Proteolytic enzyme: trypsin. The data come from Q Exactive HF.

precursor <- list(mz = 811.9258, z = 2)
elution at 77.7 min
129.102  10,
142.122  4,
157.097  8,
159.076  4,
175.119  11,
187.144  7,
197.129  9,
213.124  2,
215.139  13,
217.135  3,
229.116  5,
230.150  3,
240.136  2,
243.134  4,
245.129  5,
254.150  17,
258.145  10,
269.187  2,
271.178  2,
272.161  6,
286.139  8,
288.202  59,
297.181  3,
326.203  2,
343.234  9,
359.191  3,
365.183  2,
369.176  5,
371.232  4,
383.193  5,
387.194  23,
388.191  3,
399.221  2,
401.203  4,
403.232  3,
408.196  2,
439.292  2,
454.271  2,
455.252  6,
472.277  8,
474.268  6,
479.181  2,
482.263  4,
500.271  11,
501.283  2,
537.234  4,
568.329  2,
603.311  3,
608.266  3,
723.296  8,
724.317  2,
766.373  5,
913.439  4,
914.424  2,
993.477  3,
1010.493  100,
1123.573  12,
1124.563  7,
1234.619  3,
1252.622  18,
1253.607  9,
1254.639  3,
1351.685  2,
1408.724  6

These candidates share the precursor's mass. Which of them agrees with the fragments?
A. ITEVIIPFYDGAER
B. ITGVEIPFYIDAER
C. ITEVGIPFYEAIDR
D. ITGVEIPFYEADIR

Option: D; peptide: ITGVEIPFYEADIR.

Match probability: 0.99
Assigned peaks:
129.102  int GV-CO
157.097  int GV
159.076  int TG
175.119  y1
187.144  a2
197.129  b2-H2O
215.139  b2
217.135  int PF-CO
229.116  int VE
240.136  int TGV-H2O
243.134  int EI
245.129  int PF
254.150  b3-H2O
258.145  int TGV
271.178  y2-NH3
272.161  b3
286.139  int GVE
288.202  y2
343.234  a4
371.232  b4
399.221  int GVEI
403.232  y3
472.277  a5
474.268  y4
479.181  int YEAD
482.263  b5-H2O
500.271  b5
537.234  int PFYE
603.311  y5
723.296  int PFYEAD
766.373  y6
913.439  y7
993.477  y8-NH3
1010.493  y8
1123.573  y9
1234.619  y10-H2O
1252.622  y10
1351.685  y11
1408.724  y12